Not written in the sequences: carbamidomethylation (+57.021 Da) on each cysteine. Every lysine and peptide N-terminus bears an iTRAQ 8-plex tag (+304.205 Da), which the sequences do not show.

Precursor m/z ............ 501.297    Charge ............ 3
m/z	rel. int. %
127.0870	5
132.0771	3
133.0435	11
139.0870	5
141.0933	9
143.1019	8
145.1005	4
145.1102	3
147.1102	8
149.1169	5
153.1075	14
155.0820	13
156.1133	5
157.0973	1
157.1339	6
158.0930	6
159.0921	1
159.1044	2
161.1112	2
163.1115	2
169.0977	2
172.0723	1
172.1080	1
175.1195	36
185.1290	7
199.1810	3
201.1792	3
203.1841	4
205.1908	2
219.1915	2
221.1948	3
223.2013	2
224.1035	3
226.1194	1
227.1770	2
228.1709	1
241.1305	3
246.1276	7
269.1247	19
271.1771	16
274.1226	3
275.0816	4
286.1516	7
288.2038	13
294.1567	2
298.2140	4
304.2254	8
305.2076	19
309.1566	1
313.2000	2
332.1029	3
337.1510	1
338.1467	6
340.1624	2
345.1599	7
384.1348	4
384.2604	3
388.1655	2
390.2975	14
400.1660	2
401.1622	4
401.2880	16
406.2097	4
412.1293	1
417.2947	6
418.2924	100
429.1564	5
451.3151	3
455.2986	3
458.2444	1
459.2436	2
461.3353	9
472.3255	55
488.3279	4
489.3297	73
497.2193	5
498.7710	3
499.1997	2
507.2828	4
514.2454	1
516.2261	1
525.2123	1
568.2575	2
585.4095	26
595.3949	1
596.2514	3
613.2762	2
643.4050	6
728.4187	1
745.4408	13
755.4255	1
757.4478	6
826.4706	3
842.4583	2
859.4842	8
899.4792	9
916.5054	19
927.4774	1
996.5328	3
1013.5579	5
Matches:
  LAPGNCLAILR [confident]
Monoisotopic mass: 1500.8753 Da
Explained intensity: 59%
Cleavages seen: 9 of 10
Observed mass: 1500.869 Da
Ions assigned: 127.0870 is PG-CO internal | 133.0435 is imm C(cam) | 155.0820 is PG internal | 157.1339 is LA-CO internal | 158.0930 is y1-NH3 | 169.0977 is AP internal | 172.0723 is GN internal | 175.1195 is y1 | 185.1290 is LA internal | 199.1810 is IL-CO internal | 226.1194 is APG internal | 227.1770 is IL internal | 246.1276 is CL-CO internal | 269.1247 is PGN internal | 271.1771 is y2-NH3 | 274.1226 is CL internal | 275.0816 is NC internal | 288.2038 is y2 | 298.2140 is LAI internal | 332.1029 is GNC internal | 340.1624 is APGN internal | 345.1599 is CLA internal | 384.2604 is y3-NH3 | 388.1655 is NCL internal | 401.2880 is y3 | 429.1564 is PGNC internal | 455.2986 is y4-NH3 | 458.2444 is CLAI internal | 461.3353 is a2 | 472.3255 is y4 | 489.3297 is b2 | 498.7710 is y9-NH3++ | 507.2828 is y9++ | 585.4095 is y5 | 613.2762 is PGNCLA internal | 643.4050 is b4 | 728.4187 is y6-NH3 | 745.4408 is y6 | 757.4478 is b5 | 842.4583 is y7-NH3 | 859.4842 is y7 | 899.4792 is b6-H2O | 916.5054 is y8 | 996.5328 is y9-NH3 | 1013.5579 is y9

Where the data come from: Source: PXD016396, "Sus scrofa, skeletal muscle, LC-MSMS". This one is from Sus scrofa domesticus. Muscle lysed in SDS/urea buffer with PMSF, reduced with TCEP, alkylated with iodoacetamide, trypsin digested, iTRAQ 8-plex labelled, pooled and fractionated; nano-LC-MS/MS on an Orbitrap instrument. The sample: run type: fraction series; strain: Duroc x Landrace x Large White crossbred; material: longissimus dorsi skeletal muscle; multiplexed diets: control (1.31% lysine), lysine deficiency (0.83% lysine), lysine rescue, pooled reference; fraction: 14. Digestion of the proteins employed trypsin. MS2 spectra: HCD, acquired on Orbitrap Fusion.